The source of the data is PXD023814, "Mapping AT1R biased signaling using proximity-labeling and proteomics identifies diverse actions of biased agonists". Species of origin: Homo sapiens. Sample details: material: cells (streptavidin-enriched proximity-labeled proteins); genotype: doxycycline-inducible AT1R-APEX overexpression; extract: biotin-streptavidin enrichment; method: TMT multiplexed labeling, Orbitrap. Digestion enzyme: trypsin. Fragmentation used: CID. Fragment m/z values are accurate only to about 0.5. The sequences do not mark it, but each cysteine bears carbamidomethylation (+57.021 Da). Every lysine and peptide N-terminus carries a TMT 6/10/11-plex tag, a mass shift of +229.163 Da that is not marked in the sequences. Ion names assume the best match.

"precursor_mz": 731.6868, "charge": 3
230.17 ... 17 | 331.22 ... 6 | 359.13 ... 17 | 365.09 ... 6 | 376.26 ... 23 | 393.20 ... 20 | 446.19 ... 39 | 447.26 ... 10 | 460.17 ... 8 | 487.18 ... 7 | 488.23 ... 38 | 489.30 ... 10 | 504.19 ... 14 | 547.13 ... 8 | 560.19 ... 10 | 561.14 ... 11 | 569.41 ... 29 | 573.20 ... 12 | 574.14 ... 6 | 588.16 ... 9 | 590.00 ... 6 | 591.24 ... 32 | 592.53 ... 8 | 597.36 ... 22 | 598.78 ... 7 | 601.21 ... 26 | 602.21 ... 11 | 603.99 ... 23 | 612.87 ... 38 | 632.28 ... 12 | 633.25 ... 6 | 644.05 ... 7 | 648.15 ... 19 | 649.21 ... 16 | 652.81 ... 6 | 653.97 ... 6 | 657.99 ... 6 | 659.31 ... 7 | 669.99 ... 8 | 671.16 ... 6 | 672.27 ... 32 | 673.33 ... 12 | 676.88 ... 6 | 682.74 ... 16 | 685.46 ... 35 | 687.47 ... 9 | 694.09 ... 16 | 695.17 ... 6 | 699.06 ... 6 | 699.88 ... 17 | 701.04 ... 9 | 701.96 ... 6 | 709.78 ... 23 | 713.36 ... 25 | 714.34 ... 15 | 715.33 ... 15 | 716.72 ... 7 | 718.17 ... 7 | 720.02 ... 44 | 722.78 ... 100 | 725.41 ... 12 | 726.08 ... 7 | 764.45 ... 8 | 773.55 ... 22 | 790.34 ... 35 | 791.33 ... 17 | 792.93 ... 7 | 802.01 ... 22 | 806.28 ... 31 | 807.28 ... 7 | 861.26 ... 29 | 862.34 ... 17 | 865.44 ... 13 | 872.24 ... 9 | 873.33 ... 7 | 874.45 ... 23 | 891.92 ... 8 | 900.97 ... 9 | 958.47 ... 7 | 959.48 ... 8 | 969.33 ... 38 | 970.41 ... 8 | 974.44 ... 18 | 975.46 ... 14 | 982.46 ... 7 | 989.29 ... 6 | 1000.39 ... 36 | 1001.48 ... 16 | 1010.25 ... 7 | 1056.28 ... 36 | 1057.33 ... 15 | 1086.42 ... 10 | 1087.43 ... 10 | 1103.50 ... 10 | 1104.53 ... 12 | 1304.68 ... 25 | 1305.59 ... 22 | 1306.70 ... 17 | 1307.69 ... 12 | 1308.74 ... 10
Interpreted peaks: 446.19 = y(4) | 561.14 = y(5) | 648.15 = y(6) | 806.28 = y(8) | 969.33 = y(9) | 1056.28 = y(10) | 597.36 = y(11)^2 | 802.01 = y(15)^2 | 393.20 = b(1) | 591.24 = b(3) | 872.24 = b(6) | 1000.39 = b(7) | 569.41 = b(8)^2 | 612.87 = b(9)^2 | 773.55 = b(12)^2 | 874.45 = b(14)^2 | 718.17 = y(7)-NH3 | 792.93 = y(15)-H2O^2 | 891.92 = y(17)-H2O^2 | 573.20 = b(3)-H2O | 982.46 = b(7)-H2O | 685.46 = b(10)-H2O^2 | 764.45 = b(12)-H2O^2 | 865.44 = b(14)-H2O^2 | 365.09 = a(1) | 900.97 = y(17)^2 or b(15)-H2O^2 | 447.26 = y(4)+i | 807.28 = y(8)+i | 970.41 = y(9)+i | 1001.48 = b(7)+i | 1057.33 = y(10)+i
Candidates: {"YPTPPSQHSYASSN(+0.98)AAER": "98%"}
Modifications: deamidation on N14 | Elemental formula: C92[13C]4H142N25[15N]O33 | Intensity explained: 37% | Cleavages seen: 10 of 17 | Protein match: Neurogenic locus notch homolog protein 2 (NOTCH2, Q04721) | Location: 2383-2400 | Observed mass: 2192.039 Da